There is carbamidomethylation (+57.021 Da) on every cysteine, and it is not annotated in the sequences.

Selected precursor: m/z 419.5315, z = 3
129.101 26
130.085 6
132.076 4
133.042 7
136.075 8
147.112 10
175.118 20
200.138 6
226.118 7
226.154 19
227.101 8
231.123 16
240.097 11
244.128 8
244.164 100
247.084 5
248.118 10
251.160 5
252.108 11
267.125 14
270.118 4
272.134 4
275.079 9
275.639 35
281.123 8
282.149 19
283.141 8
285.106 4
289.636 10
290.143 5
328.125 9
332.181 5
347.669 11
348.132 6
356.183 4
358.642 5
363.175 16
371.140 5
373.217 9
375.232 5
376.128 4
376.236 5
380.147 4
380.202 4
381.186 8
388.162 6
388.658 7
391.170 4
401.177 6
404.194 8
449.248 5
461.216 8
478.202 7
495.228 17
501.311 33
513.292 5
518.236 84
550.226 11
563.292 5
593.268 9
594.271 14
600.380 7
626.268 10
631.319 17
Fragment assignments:
* 147.11 = y1
* 244.16 = y2
* 404.19 = y3
* 461.22 = y4
* 518.24 = y5
* 631.32 = y6
* 244.13 = b2
* 381.19 = b3
* 495.23 = b4
* 248.12 = b4²⁺
* 626.27 = b5
* 129.10 = y1-H2O
* 130.09 = y1-NH3
* 226.15 = y2-H2O
* 226.12 = b2-H2O
* 227.10 = b2-NH3
* 363.18 = b3-H2O
* 478.20 = b4-NH3
* 252.11 = internal HN
* 275.08 = internal GGC
* 380.20 = internal KHN
* 388.16 = internal LGGC
* 133.04 = Imm-C(cam)
Best match: DKHNMLGGCPK (very high)
Modifications: only the fixed ones; Formula: C51H85N17O16S2; Precursor error: -6.0 ppm; Matched intensity: 53%; Bonds covered: 9 of 10; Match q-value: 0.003; Organism: Schistosoma japonicum; Termini: one end was not made by the enzyme

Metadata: Species of origin: Mus musculus. Experimental condition: material: neutrophils; treatment: fMLP; bait GST-Rac1-G15A; extract: GST-Rac1-G15A pull-down, high-pH reversed-phase fractions. enzyme=trypsin. Which instrument and fragmentation? Orbitrap Fusion Lumos and HCD.